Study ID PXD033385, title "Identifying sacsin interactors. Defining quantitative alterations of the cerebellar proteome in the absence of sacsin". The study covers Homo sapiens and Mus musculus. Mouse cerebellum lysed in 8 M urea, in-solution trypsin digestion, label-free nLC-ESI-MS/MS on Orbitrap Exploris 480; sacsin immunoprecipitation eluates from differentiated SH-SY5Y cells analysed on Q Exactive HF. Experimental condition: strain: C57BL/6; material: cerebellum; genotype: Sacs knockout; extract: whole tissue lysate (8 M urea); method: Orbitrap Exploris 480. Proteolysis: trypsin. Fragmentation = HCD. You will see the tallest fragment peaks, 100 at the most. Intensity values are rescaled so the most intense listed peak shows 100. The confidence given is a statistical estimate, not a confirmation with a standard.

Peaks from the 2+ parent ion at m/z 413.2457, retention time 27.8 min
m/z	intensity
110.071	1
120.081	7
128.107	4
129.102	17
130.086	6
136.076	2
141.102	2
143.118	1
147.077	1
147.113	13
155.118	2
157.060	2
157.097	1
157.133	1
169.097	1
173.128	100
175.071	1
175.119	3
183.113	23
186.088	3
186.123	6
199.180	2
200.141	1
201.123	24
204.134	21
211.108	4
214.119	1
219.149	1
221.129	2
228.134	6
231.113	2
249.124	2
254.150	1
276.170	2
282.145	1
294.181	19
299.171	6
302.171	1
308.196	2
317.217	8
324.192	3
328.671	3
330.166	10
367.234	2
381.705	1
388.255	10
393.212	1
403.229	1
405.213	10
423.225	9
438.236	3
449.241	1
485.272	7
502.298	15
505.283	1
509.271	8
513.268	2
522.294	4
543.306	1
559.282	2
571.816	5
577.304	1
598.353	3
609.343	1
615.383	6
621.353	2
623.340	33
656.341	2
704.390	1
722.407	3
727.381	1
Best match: (-18.01)-EVLNALGK
Confidence: 0.75
Precursor neutral mass: 824.477 Da
Explained peaks: 183.113 is a2, 204.134 is y2, 129.102 is y1-H2O, 502.298 is y5, 147.113 is y1, 388.255 is y4, 317.217 is y3, 509.271 is b5, 485.272 is y5-NH3, 615.383 is y6, 299.171 is internal LNA, 186.123 is y2-H2O, 130.086 is y1-NH3, 211.108 is b2, 324.192 is b3, 438.236 is b4, 598.353 is y6-NH3, 308.196 is y6++